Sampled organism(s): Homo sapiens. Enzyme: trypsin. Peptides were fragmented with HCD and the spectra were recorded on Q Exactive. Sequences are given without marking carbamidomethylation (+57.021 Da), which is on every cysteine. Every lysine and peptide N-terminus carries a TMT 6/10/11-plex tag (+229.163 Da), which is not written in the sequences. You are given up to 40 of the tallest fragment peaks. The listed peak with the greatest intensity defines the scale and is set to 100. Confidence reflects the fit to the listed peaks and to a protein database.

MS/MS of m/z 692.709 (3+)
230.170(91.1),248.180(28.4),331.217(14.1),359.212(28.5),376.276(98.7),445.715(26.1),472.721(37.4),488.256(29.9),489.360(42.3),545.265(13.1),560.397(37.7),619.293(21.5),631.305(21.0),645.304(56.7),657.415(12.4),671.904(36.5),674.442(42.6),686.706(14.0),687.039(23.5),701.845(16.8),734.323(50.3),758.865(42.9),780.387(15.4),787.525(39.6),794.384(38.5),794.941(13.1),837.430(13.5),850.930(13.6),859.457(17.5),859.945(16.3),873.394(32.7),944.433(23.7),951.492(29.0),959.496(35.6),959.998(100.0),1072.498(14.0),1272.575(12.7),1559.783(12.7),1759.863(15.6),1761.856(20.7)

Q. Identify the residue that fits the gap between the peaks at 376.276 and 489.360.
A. Between the peaks lies a gap of 113.084, matching leucine or isoleucine (L/I), for which the residue mass is 113.084.

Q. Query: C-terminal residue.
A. K, lysine.

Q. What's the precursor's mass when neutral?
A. It is 2075.105 Da, since (m/z − 1.00728) × 3 gives that value.

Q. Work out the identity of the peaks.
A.
y1: 376.276
y2: 489.360
y3: 560.397
y4: 674.442
y5: 787.525
y10^2+: 671.904
y12^2+: 794.941
y13^2+: 859.457
b1: 359.212
b2: 488.256
b3: 619.293
b4: 734.323
b5^2+: 445.715
b7^2+: 545.265
b9^2+: 645.304
b10^2+: 701.845
b11^2+: 758.865
b12^2+: 794.384
b13^2+: 850.930
y4-NH3: 657.415
b5-NH3: 873.394
b6-NH3: 944.433
b6-NH3^2+: 472.721
b7-NH3: 1072.498
b9-NH3: 1272.575
a1: 331.217
parent-H2O^3+: 686.706
parent-NH3^3+: 687.039
intact tag: 230.170

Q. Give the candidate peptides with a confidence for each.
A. EEMDRAQAELNALK
Assignment confidence: 0.99